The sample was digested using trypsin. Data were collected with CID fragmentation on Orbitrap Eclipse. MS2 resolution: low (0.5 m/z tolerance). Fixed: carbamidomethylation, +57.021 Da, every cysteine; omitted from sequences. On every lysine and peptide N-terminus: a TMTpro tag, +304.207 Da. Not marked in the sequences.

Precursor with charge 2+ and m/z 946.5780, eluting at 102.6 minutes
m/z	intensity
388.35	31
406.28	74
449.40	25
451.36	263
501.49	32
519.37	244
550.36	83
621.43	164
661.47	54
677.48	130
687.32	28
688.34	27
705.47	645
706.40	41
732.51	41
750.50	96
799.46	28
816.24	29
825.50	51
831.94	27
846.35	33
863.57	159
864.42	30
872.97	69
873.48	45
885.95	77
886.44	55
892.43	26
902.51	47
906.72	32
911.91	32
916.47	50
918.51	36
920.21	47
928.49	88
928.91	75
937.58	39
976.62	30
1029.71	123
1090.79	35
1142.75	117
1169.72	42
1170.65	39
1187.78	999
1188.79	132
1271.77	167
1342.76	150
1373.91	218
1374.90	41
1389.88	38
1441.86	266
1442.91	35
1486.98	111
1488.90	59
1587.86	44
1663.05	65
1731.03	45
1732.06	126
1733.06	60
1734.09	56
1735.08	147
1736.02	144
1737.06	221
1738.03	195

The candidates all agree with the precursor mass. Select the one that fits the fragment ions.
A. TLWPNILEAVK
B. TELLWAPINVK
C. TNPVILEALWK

A, that is, TLWPNILEAVK.

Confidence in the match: firm, 99%
Assigned peaks:
b1: 406.28
y1: 451.36
b2-H2O: 501.49
b2: 519.37
y2: 550.36
y3: 621.43
a3: 677.48
b3: 705.47
b3 M+1: 706.40
y4-H2O: 732.51
y4: 750.50
y5: 863.57
y5 M+1: 864.42
b5: 916.47
precursor-H2O++: 937.58
y6: 976.62
b6: 1029.71
y7: 1090.79
b7: 1142.75
y8-H2O: 1169.72
y8: 1187.78
y8 M+1: 1188.79
b8: 1271.77
b9: 1342.76
y9: 1373.91
y9 M+1: 1374.90
b10: 1441.86
b10 M+1: 1442.91
y10: 1486.98